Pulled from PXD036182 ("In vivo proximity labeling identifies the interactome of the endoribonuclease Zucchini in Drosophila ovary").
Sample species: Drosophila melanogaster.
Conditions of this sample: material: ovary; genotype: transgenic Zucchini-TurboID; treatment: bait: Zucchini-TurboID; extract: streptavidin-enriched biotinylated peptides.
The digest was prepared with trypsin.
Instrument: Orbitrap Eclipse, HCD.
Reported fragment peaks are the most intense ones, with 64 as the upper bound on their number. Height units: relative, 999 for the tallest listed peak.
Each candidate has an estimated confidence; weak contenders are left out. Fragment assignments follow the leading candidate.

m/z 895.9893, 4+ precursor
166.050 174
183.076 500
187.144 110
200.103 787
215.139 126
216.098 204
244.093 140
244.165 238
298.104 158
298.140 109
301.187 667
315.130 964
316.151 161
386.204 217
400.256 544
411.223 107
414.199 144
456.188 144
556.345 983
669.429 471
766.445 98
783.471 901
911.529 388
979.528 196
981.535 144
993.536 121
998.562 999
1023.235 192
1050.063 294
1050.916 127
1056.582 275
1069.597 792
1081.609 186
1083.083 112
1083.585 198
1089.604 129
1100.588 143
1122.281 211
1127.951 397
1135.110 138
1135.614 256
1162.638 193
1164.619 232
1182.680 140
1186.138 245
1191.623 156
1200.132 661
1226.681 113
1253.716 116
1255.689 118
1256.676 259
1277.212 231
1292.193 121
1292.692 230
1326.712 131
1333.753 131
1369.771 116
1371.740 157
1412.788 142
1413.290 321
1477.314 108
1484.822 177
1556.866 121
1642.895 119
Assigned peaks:
  244.17 y2 +PK
  301.19 y3 +G
  400.26 y4 +V
  556.35 y6 +GV
  669.43 y7 +L
  783.47 y8 +N
  911.53 y9 +Q
  998.56 y10 +S
  1069.60 y11 +A
  1182.68 y12 +I
  1253.72 y13 +A
  1162.64 y21++
  1226.68 y22++ +K
  1277.21 y23++ +T
  1333.75 y24++ +I
  1412.79 y26++ +SA
  1477.31 y27++ +E
  1056.58 y29+++ +TL
  1089.60 y30+++ +V
  1127.95 y31+++ +D
  200.10 b2 +AQ
  315.13 b3 +D
  414.20 b4 +V
  1083.08 b19++
  1164.62 b20++ +Y
  1200.13 b21++ +A
  1256.68 b22++ +I
  1292.19 b23++ +A
  766.45 y8-NH3
  981.54 y10-NH3
  183.08 b2-NH3
  298.10 b3-NH3
  1191.62 b21-NH3++
  1326.71 b24-H2O++
  386.20 a4
  187.14 TL-CO internal
  215.14 TL internal
  216.10 SQ internal
  244.09 QD internal
  298.14 DVT-H2O internal
  316.15 DVT internal
  1083.59 b19++ isotope
  1292.69 b23++ isotope
  1413.29 y26++ isotope
Ranked matches:
  AQDVTLESAITKYFTLRQVYAIASQNLGVVGPK [confident, 99%]
Modified residues: none
Elemental formula: C162H262N42O49
Calculated monoisotopic mass: 3579.9301 Da
Matched intensity: 81%
Organism: Drosophila melanogaster